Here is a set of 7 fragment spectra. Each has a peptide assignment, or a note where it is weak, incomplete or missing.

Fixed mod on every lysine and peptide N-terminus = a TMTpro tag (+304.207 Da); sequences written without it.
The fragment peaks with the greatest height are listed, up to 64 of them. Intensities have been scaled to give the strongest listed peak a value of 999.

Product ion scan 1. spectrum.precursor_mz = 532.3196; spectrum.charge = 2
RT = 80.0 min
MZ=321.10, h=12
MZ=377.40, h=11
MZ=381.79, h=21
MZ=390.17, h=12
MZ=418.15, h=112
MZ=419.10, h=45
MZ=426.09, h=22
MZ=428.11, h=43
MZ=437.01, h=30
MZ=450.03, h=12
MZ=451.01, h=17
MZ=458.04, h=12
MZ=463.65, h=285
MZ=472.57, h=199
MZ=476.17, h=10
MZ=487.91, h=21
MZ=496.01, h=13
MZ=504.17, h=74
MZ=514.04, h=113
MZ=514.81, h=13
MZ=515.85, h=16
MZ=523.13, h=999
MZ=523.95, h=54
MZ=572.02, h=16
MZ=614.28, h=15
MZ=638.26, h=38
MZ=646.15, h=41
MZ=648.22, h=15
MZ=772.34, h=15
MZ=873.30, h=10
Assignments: 646.15 [y7], 418.15 [b1], 772.34 [b5], 523.13 [parent-H2O 2+]
Best candidate: LPVGTTAT
Certainty: 60%
Also possible: none

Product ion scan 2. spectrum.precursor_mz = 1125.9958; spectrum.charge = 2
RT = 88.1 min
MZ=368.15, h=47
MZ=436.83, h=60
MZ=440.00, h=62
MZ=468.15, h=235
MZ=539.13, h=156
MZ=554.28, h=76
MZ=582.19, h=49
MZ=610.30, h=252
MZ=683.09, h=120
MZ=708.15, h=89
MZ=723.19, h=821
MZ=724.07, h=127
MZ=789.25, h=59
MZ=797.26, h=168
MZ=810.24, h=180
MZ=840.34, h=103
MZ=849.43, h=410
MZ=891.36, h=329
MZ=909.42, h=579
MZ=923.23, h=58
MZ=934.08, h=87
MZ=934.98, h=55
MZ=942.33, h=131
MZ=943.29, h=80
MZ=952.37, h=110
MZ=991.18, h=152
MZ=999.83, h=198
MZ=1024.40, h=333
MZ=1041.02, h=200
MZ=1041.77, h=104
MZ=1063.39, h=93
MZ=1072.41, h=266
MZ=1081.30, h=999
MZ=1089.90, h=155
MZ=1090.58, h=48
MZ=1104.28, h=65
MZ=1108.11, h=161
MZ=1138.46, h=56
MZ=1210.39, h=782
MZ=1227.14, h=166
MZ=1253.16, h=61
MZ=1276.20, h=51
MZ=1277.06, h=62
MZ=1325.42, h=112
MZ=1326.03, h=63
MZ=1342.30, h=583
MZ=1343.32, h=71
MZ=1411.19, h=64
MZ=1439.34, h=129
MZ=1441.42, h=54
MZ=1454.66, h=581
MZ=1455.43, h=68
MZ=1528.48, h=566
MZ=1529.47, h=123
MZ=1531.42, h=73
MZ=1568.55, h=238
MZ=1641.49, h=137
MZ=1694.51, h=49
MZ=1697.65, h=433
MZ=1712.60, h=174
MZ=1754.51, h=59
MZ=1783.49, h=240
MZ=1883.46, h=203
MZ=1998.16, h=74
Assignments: 368.15 [y3], 554.28 [y5], 683.09 [y6], 797.26 [y7], 1041.02 [y9], 1227.14 [y11], 1342.30 [y12], 1441.42 [y13], 1528.48 [y14], 1641.49 [y15], 1712.60 [y16], 1783.49 [y17], 468.15 [b1], 539.13 [b2], 610.30 [b3], 723.19 [b4], 810.24 [b5], 909.42 [b6], 1024.40 [b7], 1081.30 [b8], 1210.39 [b9], 1325.42 [b10], 1454.66 [b11], 1568.55 [b12], 1697.65 [b13], 1754.51 [b14], 1883.46 [b15], 1694.51 [y16-H2O], 891.36 [b6-H2O], 1063.39 [b8-H2O], 440.00 [a1], 582.19 [a3], 724.07 [b4 M+1], 1343.32 [y12 M+1], 1529.47 [y14 M+1]
Best candidate: YAALSVDGEDENEGEDYA
Certainty: 99%
Also possible: none

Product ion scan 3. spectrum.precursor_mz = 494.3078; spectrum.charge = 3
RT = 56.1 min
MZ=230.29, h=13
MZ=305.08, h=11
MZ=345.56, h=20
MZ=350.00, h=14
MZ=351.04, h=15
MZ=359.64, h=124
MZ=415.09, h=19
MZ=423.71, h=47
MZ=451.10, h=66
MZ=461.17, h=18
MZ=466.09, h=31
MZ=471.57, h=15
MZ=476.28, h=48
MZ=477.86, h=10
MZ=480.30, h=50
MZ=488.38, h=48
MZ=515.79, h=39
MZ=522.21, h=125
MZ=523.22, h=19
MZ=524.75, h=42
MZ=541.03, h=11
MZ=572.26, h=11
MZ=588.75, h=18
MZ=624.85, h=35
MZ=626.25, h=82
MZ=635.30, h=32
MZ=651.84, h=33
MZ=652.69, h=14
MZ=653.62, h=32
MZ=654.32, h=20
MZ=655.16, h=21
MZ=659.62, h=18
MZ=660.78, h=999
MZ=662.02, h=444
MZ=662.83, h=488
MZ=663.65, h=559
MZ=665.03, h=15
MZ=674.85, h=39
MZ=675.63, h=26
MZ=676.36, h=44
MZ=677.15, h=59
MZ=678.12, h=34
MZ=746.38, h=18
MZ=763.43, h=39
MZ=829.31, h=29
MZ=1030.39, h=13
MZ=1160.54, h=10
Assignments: 451.10 [y1], 522.21 [y2], 635.30 [y3], 763.43 [y4], 359.64 [b3 2+], 423.71 [b4 2+], 480.30 [b5 2+], 515.79 [b6 2+], 829.31 [b4-NH3], 488.38 [parent-H2O 3+], 523.22 [y2 M+1]
Best candidate: RQEQIAK
Certainty: 85%
Also possible: none

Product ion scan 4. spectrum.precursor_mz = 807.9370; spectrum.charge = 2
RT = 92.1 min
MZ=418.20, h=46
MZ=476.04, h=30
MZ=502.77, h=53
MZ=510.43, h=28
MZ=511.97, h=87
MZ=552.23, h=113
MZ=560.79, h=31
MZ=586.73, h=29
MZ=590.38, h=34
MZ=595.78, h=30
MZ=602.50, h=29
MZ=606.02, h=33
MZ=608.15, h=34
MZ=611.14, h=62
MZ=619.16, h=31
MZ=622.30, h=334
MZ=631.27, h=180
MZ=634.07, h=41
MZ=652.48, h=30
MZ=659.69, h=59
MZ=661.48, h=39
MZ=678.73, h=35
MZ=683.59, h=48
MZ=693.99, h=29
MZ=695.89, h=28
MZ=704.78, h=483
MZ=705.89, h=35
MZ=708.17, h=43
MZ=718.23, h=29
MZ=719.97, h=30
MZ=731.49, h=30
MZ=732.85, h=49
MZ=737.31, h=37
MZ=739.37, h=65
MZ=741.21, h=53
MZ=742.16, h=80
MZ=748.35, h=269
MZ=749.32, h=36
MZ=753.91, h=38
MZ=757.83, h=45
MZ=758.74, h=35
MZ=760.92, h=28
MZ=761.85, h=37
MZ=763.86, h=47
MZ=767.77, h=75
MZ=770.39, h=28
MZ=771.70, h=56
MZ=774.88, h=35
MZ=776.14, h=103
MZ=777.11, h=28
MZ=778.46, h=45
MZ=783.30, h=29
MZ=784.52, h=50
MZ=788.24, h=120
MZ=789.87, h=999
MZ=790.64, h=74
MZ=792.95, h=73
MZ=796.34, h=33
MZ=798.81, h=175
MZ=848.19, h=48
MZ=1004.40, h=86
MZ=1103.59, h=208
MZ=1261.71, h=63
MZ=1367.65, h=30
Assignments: 511.97 [y5], 611.14 [y6], 418.20 [b1], 619.16 [b3], 1004.40 [b7], 1103.59 [b8], 1261.71 [b10], 798.81 [parent-H2O 2+]
Best candidate: LSNTQGVVSAFST
Certainty: 90%
Also possible: none

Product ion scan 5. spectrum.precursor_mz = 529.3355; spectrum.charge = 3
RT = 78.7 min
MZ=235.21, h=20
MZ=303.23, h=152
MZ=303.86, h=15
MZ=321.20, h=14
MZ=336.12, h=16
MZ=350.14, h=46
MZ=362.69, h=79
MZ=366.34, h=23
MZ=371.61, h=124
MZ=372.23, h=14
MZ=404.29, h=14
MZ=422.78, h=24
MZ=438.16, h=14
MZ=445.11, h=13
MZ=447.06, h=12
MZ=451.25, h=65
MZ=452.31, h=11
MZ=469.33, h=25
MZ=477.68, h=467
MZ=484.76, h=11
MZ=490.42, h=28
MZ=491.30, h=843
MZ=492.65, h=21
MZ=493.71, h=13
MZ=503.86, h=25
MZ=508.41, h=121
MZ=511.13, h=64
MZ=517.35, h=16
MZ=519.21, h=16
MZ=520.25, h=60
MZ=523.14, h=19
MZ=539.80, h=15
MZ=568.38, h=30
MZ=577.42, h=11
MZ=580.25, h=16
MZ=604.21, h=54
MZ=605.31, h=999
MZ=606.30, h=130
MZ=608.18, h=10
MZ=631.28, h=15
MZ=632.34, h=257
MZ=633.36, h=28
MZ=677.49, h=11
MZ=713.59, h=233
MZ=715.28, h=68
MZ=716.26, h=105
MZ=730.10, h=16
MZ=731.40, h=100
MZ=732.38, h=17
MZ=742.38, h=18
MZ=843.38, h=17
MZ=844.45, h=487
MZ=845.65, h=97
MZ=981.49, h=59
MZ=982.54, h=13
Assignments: 451.25 [y1], 508.41 [y2], 605.31 [y3], 303.23 [y3 2+], 371.61 [y4 2+], 477.68 [y6 2+], 632.34 [b3], 731.40 [b4], 366.34 [b4 2+], 844.45 [b5], 422.78 [b5 2+], 981.49 [b6], 491.30 [b6 2+], 568.38 [b8 2+], 362.69 [y4-H2O 2+], 452.31 [y1 M+1], 606.30 [y3 M+1], 633.36 [b3 M+1], 732.38 [b4 M+1], 982.54 [b6 M+1]
Best candidate: VIDVLHPGK
Certainty: 99%
Also possible: none

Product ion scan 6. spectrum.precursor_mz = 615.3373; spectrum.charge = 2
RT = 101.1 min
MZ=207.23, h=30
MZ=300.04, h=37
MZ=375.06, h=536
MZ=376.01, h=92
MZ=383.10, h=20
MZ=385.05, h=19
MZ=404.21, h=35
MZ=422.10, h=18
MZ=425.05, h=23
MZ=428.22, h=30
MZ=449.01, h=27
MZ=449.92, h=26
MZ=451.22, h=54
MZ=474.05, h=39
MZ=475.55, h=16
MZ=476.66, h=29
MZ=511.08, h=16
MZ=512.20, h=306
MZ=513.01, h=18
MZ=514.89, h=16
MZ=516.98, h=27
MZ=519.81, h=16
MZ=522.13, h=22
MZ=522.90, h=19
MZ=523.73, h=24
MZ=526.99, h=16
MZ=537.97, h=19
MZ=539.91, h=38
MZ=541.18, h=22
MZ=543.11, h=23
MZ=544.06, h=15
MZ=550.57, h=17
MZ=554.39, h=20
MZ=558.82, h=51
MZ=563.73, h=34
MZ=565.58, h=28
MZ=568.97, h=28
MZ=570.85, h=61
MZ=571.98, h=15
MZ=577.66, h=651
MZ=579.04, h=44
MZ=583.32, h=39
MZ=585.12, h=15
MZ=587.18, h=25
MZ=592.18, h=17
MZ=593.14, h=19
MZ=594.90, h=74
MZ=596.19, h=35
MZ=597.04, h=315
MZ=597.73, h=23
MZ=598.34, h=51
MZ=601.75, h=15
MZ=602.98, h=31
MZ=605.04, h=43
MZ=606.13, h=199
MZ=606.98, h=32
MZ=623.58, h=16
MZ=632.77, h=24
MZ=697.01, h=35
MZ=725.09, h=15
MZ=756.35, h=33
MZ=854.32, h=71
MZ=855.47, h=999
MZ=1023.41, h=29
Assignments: 375.06 [y4], 474.05 [y5], 854.32 [y8], 756.35 [b4], 855.47 [b5], 1023.41 [b7], 606.13 [parent-H2O 2+]
Best candidate: APPWVPAMG
Certainty: 98%
Also possible: none

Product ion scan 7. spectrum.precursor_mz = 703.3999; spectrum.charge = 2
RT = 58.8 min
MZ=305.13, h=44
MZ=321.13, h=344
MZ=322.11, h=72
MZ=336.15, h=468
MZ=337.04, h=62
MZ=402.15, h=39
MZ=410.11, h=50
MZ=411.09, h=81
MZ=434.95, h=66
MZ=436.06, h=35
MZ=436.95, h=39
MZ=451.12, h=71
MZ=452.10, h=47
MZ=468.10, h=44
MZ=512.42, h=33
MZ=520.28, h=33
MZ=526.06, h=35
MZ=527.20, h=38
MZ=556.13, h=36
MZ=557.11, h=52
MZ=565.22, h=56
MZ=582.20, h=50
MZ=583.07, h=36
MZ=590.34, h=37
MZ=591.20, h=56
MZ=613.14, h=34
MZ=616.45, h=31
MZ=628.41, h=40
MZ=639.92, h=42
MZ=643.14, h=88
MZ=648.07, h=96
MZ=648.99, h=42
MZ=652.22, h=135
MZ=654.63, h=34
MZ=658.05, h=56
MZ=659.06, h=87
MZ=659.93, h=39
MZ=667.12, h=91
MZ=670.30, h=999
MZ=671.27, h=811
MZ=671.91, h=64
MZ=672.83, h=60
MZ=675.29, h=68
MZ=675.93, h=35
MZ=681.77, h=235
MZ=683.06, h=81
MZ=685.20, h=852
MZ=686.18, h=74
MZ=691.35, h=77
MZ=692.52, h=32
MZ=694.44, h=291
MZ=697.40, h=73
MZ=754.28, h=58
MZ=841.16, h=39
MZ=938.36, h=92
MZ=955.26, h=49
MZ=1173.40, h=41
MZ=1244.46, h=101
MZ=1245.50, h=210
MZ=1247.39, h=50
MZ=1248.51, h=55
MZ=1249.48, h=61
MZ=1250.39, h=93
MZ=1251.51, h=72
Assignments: 451.12 [y1], 652.22 [y3], 938.36 [y6], 468.10 [b1], 582.20 [b2], 683.06 [b3], 754.28 [b4], 841.16 [b5], 955.26 [b6], 694.44 [parent-H2O 2+]
Best candidate: YNTASNK
Certainty: 60%
Also possible: none

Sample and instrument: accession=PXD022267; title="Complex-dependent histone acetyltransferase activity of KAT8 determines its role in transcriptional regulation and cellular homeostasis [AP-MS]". The material is from Homo sapiens. Recorded for this sample: strain: THP-1; material: cells, anti-FLAG immunoprecipitate; treatment: anti-FLAG pull-down; mixed bait: parental, FLAG-KANSL2, FLAG-KANSL3, FLAG-KAT8. Digest: trypsin. Instrument = Orbitrap Fusion Lumos; fragmentation = CID. Fragments were measured at unit resolution, so match them within 0.5 m/z.